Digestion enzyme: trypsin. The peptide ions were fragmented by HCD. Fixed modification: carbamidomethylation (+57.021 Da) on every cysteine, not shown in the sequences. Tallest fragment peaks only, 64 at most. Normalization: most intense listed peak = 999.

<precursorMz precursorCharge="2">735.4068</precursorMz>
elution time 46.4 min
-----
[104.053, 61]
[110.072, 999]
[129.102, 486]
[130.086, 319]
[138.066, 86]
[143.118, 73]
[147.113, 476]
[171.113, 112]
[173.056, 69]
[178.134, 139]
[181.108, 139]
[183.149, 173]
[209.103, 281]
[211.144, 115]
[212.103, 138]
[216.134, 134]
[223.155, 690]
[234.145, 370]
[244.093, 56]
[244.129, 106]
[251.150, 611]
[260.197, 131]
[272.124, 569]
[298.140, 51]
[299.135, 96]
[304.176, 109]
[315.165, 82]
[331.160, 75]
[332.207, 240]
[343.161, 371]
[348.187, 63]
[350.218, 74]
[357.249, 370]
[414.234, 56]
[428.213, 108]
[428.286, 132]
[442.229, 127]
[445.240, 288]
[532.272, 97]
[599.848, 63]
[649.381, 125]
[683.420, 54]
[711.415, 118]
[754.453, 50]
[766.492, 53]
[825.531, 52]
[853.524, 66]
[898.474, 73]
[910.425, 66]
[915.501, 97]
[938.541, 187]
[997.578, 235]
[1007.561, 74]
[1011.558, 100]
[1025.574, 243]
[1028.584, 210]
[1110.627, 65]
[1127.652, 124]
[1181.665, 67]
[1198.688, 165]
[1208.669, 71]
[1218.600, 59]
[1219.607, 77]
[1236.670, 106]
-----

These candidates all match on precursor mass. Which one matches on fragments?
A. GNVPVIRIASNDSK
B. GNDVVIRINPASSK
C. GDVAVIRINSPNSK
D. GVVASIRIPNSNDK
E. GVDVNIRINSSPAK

Final answer: C, GDVAVIRINSPNSK. Matched b and y fragment ions: 3 for A, 3 for B, 19 for C, 4 for D and 4 for E.

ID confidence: firm, 99%
Peak assignments:
147.113 y1+
234.145 y2+
348.187 y3+
445.240 y4+
532.272 y5+
915.501 y8+
1028.584 y9+
1127.652 y10+
1198.688 y11+
599.848 y11++
649.381 y12++
173.056 b2+
272.124 b3+
343.161 b4+
442.229 b5+
711.415 b7+
938.541 b9+
1025.574 b10+
1236.670 b12+
129.102 y1-H2O+
130.086 y1-NH3+
216.134 y2-H2O+
331.160 y3-NH3+
428.213 y4-NH3+
898.474 y8-NH3+
1011.558 y9-NH3+
1110.627 y10-NH3+
1181.665 y11-NH3+
1007.561 b10-H2O+
244.129 a3+
315.165 a4+
414.234 a5+
683.420 a7+
997.578 a10+
1208.669 a12+
143.118 internal VA-CO
171.113 internal VA
212.103 internal PN
299.135 internal NSP
Likely also present: HLVESTNEMAPLK, charge 2, m/z 734.88; its peaks: b2+ 251.150, y2+ 260.197, b3+ 350.218, y3+ 357.249, y4+ 428.286, b8+ 910.425, y11+ 1218.600